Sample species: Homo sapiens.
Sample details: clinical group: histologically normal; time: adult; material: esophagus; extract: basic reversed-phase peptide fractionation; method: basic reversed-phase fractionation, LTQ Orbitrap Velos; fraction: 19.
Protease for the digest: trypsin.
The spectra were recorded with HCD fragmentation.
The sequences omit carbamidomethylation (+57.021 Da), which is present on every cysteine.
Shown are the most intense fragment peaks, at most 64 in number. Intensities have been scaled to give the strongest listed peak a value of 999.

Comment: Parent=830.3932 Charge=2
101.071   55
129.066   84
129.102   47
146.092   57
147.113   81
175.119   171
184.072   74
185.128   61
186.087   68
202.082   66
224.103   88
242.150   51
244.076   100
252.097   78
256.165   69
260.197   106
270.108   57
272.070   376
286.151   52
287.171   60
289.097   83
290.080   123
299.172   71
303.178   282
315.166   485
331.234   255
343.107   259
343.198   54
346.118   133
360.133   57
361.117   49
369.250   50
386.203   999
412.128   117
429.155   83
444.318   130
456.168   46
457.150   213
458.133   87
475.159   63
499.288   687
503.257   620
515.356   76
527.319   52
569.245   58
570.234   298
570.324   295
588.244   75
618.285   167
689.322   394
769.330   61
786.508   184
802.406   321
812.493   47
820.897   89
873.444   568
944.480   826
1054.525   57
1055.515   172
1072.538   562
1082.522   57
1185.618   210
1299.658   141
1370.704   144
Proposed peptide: Q[Deamidated]CANLQAAIADAEQR - 0.99
Mods: deamidation on Q1; Formula: C66H110N22O26S; Monoisotopic mass: 1658.7682 Da; Precursor error: +2.2 ppm; Matched intensity: 59%; Measured neutral mass: 1658.772 Da
Fragment annotation: Imm-Q 101.071 | y1 175.119 | internal AI 185.128 | internal AN 186.087 | internal LQ 242.150 | internal AAI 256.165 | b2-18 272.070 | y2-17 286.151 | b2 290.080 | internal ANL 299.172 | y2 303.178 | b3-18 343.107 | internal CAN 346.118 | b3 361.117 | b4-18 457.150 | b4-17 458.133 | b4 475.159 | y4 503.257 | b5-18 570.234 | b5 588.244 | y5 618.285 | y6 689.322 | b7-18 769.330 | y7 802.406 | y8 873.444 | y9 944.480 | y10-18 1054.525 | y10-17 1055.515 | y10 1072.538 | y11 1185.618 | y12 1299.658 | y13 1370.704